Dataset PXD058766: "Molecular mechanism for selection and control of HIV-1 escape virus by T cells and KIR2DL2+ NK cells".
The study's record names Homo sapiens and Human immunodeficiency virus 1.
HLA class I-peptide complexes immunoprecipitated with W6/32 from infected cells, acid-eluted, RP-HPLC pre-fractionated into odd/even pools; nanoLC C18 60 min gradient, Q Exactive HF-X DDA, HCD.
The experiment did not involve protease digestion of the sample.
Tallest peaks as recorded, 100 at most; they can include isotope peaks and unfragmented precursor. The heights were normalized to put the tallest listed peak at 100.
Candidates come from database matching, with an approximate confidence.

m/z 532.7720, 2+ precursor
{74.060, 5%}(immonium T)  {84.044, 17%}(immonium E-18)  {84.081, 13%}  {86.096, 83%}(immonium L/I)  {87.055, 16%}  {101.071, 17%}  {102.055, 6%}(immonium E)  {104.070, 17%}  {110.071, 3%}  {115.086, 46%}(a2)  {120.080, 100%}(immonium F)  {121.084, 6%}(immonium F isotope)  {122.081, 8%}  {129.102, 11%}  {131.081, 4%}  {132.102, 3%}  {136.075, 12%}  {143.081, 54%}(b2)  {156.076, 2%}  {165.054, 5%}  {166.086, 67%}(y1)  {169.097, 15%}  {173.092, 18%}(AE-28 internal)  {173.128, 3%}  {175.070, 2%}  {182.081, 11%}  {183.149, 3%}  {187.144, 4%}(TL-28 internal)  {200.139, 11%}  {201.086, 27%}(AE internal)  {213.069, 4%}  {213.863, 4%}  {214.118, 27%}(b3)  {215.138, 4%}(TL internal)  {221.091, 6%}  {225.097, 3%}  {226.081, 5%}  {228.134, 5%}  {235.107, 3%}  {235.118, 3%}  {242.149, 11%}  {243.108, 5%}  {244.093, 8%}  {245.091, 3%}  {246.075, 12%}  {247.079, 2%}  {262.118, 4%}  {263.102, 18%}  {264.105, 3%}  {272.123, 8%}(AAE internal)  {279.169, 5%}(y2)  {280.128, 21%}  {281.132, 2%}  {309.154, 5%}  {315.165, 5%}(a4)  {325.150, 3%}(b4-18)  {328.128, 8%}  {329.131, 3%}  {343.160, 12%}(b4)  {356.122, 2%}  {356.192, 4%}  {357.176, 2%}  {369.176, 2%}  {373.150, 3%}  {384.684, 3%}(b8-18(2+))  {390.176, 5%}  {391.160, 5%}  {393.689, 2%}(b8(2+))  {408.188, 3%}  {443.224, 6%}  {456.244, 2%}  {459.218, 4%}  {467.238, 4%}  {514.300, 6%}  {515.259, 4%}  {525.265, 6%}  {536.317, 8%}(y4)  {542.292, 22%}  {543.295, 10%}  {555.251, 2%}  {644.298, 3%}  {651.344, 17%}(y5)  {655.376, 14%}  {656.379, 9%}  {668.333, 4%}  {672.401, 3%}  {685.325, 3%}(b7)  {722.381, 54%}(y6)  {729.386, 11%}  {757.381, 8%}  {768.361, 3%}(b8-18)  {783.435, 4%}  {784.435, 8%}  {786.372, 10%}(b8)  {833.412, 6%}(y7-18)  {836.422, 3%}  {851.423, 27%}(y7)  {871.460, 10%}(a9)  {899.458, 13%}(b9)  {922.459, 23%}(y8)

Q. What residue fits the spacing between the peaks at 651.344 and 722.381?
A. gap=71.037; residue=alanine (A); residue mass=71.037

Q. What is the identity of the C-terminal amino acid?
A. It is phenylalanine (F).

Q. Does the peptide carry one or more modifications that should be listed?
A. None.

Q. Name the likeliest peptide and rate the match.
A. AAAEADRTLF
Probability correct: 99%
Runners-up: none close

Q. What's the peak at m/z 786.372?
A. mz=786.372; ion=b8; description=the first 8 residues (AAAEADRT), charge 1+

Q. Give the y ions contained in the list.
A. y1, y2, y4, y5, y6, y7 and y8.

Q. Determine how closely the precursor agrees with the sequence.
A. Calculated m/z 532.7722 implies an error of -0.4 ppm.